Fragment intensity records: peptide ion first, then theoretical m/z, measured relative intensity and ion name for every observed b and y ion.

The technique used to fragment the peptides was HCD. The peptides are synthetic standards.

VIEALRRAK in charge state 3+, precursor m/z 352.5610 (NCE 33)
147.113 4 y1
213.160 3 b2
218.150 2 y2
357.740 27 y6++
374.251 4 y3
422.262 78 y7++
478.804 100 y8++
714.473 2 y6

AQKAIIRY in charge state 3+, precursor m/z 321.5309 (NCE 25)
182.081 5 y1
200.103 9 b2
226.137 3 y3++
328.198 8 b3
338.182 32 y2
382.245 11 y6++
399.235 21 b4
446.274 2 y7++
451.266 100 y3
512.319 4 b5
564.350 28 y4
635.388 57 y5
763.482 2 y6

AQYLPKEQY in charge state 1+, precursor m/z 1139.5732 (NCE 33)
182.081 4 y1
200.103 44 b2
310.140 4 y2
363.166 49 b3
439.182 4 y3
476.250 4 b4
567.277 10 y4
664.330 100 y5
777.414 8 y6
830.441 10 b7
940.477 2 y7
958.499 4 b8

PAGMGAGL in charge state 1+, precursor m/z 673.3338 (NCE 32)
132.102 4 y1
169.097 19 b2
189.123 16 y2
226.119 100 b3
260.160 8 y3
317.182 11 y4
357.159 29 b4
414.181 25 b5
448.222 13 y5
485.218 36 b6
505.244 12 y6
542.239 11 b7
576.281 9 y7

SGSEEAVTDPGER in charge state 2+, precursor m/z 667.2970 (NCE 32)
145.061 4 b2
175.119 4 y1
232.093 6 b3
361.135 4 b4
458.236 100 y4
490.178 3 b5
561.215 6 b6
573.263 5 y5
660.284 2 b7
674.310 21 y6
773.379 17 y7
844.416 19 y8
973.458 9 y9
1102.501 1 y10

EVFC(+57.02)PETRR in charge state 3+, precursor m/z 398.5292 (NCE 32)
175.119 24 y1
216.638 16 y3++
229.118 2 b2
281.159 3 y4++
329.685 100 y5++
409.701 62 y6++
432.268 6 y3
483.235 54 y7++
532.769 3 y8++
561.310 3 y4
658.363 13 y5